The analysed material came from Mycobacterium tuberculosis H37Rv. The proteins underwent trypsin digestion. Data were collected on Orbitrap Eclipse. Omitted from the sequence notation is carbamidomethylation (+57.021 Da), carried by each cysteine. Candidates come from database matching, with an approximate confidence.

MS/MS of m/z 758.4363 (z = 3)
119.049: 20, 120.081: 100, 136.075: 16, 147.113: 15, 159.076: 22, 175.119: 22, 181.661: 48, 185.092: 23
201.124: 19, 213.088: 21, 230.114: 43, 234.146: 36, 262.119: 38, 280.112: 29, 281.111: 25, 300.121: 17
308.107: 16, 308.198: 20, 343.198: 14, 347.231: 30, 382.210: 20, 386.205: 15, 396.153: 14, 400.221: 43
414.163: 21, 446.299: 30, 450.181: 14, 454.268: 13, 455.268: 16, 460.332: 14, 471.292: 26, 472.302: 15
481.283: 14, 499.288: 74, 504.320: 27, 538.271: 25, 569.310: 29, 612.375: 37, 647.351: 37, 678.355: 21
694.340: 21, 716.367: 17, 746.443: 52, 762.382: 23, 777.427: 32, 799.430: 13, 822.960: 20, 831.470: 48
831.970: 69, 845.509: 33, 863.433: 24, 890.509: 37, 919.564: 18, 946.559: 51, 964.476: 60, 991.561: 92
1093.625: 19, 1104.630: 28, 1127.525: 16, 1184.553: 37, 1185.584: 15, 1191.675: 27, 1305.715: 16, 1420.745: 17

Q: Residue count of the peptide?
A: 22 amino acid residues.

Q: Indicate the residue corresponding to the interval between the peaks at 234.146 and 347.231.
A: gap=113.085; residue=leucine or isoleucine (L/I); residue mass=113.084

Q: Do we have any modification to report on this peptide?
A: No modifications to list.

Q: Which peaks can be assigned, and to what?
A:
* 147.113 = y1
* 234.146 = y2
* 347.231 = y3
* 446.299 = y4
* 746.443 = y7
* 845.509 = y8
* 946.559 = y9
* 1093.625 = y10
* 831.470 = y15(2+)
* 159.076 = b2
* 230.114 = b3
* 343.198 = b4
* 400.221 = b5
* 499.288 = b6
* 612.375 = b7
* 919.564 = b10
* 822.960 = y15-NH3(2+)
* 382.210 = b5-H2O
* 481.283 = b6-H2O
* 471.292 = a6
* 308.198 = int. IPP
* 455.268 = int. PPLF
* 569.310 = int. PPLFN
* 120.081 = imm. F
* 831.970 = y15(2+) M+1

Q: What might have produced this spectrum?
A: TGALGVIPPLFNFTVSNVVLSK
Certainty: confident, 99%

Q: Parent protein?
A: Putative diacyglycerol O-acyltransferase Rv2285 (Rv2285, P9WKB5), residues 354 to 375.

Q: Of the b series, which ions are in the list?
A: b2, b3, b4, b5, b6, b7 and b10.

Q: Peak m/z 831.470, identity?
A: Identity of m/z 831.470: y15(2+) - the last 15 residues (PPLFNFTVSNVVLSK), charge 2+.